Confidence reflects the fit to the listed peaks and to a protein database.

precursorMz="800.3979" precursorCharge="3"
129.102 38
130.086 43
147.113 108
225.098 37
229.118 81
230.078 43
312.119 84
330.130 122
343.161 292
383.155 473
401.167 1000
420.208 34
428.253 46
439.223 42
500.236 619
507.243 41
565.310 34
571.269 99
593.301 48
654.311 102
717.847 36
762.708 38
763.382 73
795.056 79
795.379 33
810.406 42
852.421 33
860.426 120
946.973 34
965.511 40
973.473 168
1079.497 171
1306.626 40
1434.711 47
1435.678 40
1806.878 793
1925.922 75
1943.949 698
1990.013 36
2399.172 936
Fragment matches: precursor (2399.172); y17 (1806.878); y18 (1943.949); b3 (343.161); y10 (1079.497); y16(2+) (860.426); y1 (147.113); b2 (229.118); y18-H2O (1925.922); b7-H2O (763.382); b5 (593.301); internal DN (230.078); y1-NH3 (130.086); y8(2+) (439.223); y5 (507.243); y12 (1306.626); b9 (965.511); y21(3+) (762.708); y1-H2O (129.102); internal HS (225.098); y13(2+) (717.847); y4 (420.208); a5 (565.310); b17(2+) (946.973); b8 (852.421)
Top hit: IDNIHSTAIQNISDRDVSSGEK, 0.99
Modified residues: none | Formula: C98H163N31O39 | Calculated mass: 2398.1724 Da | Error: -0.2 ppm | Share of listed intensity explained: 57% | Protein: Nesprin-1-like isoform X1 (LOC113497210, A0A7E5VVT2)

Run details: The study covers Spodoptera frugiperda and Trichoplusia ni. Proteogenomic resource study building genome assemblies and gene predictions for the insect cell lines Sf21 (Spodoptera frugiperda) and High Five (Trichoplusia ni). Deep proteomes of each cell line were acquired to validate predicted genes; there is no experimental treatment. Recorded for this sample: strain: High Five; material: cells; extract: tryptic peptides, high pH reversed-phase prefractionated; method: MaxQuant Andromeda peak list, HCD FTMS. The sample was digested using trypsin. Multiply charged fragments may be listed at their singly charged m/z, since the data were charge-deconvoluted.